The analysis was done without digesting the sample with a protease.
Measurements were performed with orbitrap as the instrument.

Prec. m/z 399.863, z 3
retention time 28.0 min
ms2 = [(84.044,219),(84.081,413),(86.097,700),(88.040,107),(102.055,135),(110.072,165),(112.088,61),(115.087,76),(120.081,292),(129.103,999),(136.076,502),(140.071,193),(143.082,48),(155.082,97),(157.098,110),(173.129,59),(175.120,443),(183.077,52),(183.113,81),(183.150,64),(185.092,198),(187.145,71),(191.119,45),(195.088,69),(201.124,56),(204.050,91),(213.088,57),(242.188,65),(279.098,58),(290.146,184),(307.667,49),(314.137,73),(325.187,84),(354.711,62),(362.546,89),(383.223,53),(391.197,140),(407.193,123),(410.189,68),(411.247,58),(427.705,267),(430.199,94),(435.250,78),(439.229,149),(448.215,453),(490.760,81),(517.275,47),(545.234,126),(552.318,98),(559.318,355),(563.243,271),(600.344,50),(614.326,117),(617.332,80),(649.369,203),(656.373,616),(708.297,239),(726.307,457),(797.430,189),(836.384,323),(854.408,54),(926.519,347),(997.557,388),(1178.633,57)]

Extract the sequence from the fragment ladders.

Taking the precursor at m/z 399.863 with its charge of 3+, we get a neutral mass of 1196.567 Da.

The y series is read from the C-terminus and starts from water plus a proton (19.018):
y1 175.120: +156.102 = R
y2 290.146: +115.026 = D
y3 391.197: +101.051 = T
y4 448.215: +57.018 = G
y5 563.243: +115.028 = D
y6 726.307: +163.064 = Y
y7 854.408: +128.101 = K
The whole peptide (MH+) lies 343.17 above the last y ion, matching an unassigned stretch

These singly charged ions give only part of the sequence: [343.17]KYDGTDR.

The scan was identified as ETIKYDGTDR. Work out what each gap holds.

343.17 Da is ETI, whose residues add up to 343.174.
Whole peptide: calculated 1196.567 Da, measured 1196.567.

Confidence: firm, 99%
Fragment annotation:
mz,ion
84.044,immonium E-H2O
84.081,immonium K-NH3
86.097,immonium L/I
88.040,immonium D
102.055,a1
112.088,immonium R-NH3
136.076,immonium Y
175.120,y1
213.088,b2-H2O
290.146,y2
391.197,y3
407.193,KYD internal
427.705,y7++
448.215,y4
545.234,y5-H2O
563.243,y5
617.332,b5-H2O
708.297,y6-H2O
726.307,y6
836.384,y7-H2O
854.408,y7